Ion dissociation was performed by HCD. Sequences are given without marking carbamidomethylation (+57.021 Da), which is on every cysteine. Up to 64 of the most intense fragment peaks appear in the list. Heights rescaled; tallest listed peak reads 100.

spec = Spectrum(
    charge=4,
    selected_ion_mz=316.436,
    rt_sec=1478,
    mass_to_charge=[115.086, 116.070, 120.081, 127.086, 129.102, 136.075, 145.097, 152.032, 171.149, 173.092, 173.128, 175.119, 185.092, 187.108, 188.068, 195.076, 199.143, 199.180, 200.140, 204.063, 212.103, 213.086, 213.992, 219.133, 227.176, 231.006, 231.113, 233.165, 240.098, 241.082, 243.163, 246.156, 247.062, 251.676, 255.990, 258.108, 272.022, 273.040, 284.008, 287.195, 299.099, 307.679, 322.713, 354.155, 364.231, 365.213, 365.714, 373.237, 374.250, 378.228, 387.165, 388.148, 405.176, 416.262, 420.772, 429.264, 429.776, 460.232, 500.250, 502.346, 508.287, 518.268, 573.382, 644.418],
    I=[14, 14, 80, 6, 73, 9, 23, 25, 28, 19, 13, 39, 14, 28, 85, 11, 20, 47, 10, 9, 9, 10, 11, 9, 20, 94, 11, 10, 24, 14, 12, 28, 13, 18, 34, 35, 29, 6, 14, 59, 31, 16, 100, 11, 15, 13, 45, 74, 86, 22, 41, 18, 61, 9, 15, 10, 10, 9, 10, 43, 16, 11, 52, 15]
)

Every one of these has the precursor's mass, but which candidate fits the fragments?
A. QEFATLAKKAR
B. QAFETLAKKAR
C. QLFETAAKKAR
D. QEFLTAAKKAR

D. b and y ions matched in the spectrum: 10 for A, 7 for B, 11 for C and 13 for D.

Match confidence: confident
Fragment ions: 120.081 (immonium F); 145.097 (int. TA-28); 173.092 (int. TA); 175.119 (y1); 200.140 (int. AK); 240.098 (b2-18); 241.082 (b2-17); 243.163 (y4-17^2); 246.156 (y2); 251.676 (y4^2); 258.108 (b2); 287.195 (y5^2); 322.713 (y6^2); 364.231 (y7-18^2); 373.237 (y7^2); 374.250 (y3); 387.165 (b3-18); 388.148 (b3-17); 405.176 (b3); 420.772 (y8-18^2); 429.776 (y8^2); 500.250 (b4-18); 502.346 (y4); 573.382 (y5); 644.418 (y6)